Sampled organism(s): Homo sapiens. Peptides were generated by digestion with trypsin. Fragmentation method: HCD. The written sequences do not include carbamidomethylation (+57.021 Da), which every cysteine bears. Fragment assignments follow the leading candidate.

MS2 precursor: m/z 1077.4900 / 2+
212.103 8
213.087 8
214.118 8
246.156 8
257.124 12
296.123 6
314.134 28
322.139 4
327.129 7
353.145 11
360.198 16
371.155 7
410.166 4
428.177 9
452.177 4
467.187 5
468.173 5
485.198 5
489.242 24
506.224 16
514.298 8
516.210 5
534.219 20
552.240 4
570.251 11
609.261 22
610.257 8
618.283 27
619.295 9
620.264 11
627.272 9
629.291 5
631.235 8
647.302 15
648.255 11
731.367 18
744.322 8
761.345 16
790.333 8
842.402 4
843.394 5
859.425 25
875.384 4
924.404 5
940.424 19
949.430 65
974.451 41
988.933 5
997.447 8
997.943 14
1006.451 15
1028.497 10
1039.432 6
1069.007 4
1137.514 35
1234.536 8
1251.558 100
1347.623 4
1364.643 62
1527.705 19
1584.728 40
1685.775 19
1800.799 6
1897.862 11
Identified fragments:
y2 +AR 246.156
y3 +N 360.198
y4 +E 489.242
y5 +E 618.283
y6 +L 731.367
y7 +Q 859.425
y8 +D 974.451
y9 +Y 1137.514
y10 +N 1251.558
y11 +I 1364.643
y12 +Y 1527.705
y13 +G 1584.728
y14 +T 1685.775
y14 2+ 843.394
y15 +D 1800.799
y16 +P 1897.862
y16 2+ 949.430
y17 2+ +N 1006.451
b2 +[+43.0058]-VN 257.124
b5 +PDT 570.251
b6 +G 627.272
b7 +Y 790.333
y7-NH3 842.402
y10-NH3 1234.536
y11-NH3 1347.623
y16-H2O 2+ 940.424
y17-H2O 2+ 997.447
y17-NH3 2+ 997.943
b4-NH3 452.177
b5-H2O 552.240
b6-H2O 609.261
internal NP 212.103
internal PD 213.087
internal PDT-H2O 296.123
internal PDT 314.134
internal TGY 322.139
internal NPD 327.129
internal PDTG 371.155
internal NPDT 428.177
internal INYD 506.224
internal PDTGY 534.219
internal PDTGYI 647.302
Leading candidate: [+43.0058]-VNPDTGYINYDQLEENAR
Probability: 99%
Also possible: none in contention
Monoisotopic mass: 2152.9661 Da; Error: -0.3 ppm; Cleavages seen: 16 of 17; Source protein: Serine hydroxymethyltransferase, cytosolic (SHMT1, P34896); Residues: 174-191; Taxon: Homo sapiens; Precursor neutral mass: 2152.965 Da; Order taken from the database: A17-R18